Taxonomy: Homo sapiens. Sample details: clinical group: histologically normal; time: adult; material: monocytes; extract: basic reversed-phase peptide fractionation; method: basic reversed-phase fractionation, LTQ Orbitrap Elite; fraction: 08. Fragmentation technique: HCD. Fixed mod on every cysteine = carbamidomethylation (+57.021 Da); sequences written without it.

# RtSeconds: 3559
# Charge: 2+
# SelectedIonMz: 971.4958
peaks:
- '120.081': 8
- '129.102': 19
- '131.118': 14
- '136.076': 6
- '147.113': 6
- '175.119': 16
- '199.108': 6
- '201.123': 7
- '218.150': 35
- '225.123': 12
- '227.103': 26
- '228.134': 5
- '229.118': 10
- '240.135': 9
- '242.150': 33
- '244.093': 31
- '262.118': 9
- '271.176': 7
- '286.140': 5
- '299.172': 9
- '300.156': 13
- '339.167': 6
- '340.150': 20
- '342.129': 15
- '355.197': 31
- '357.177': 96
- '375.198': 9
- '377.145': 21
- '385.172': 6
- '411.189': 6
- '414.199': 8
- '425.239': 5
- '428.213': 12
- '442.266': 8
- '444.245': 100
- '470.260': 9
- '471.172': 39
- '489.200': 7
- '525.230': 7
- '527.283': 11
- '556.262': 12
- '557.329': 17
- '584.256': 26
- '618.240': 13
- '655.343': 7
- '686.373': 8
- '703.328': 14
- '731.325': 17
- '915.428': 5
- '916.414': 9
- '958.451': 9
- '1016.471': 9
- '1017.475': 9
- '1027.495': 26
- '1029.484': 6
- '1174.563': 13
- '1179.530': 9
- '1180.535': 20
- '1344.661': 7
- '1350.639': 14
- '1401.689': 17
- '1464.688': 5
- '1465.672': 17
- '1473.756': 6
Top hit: LQDLAGGIFPEDEIPEKA, very high
Mods: none
Formula: C87H136N20O30
Share of listed intensity explained: 66%
Source protein: Ribosomal RNA processing protein 1 homolog A (RRP1, P56182)
Protein positions: 331-348
Measured neutral mass: 1940.977 Da
Order taken from the database: L1-Q2, P10-D12, P15-E16, K17-A18
Labelled peaks: [(120.081, "imm F"), (199.108, "int(PE-CO)"), (201.123, "y2-NH3"), (218.150, "y2"), (225.123, "b2-NH3"), (227.103, "int(PE)"), (228.134, "int(GGI)"), (229.118, "int(DL)"), (242.150, "b2"), (244.093, "int(QD)"), (299.172, "int(LAGG)"), (300.156, "int(DLA)"), (339.167, "b3-H2O"), (340.150, "b3-NH3"), (342.129, "int(PED)"), (355.197, "int(PEK)"), (357.177, "b3"), (428.213, "int(QDLA)"), (442.266, "a4"), (444.245, "y4"), (470.260, "b4"), (471.172, "int(PEDE)"), (489.200, "int(FPED)"), (557.329, "y5"), (584.256, "int(PEDEI)"), (655.343, "b7"), (686.373, "y6"), (1027.495, "y9"), (1174.563, "y10"), (1344.661, "y12"), (1401.689, "y13")]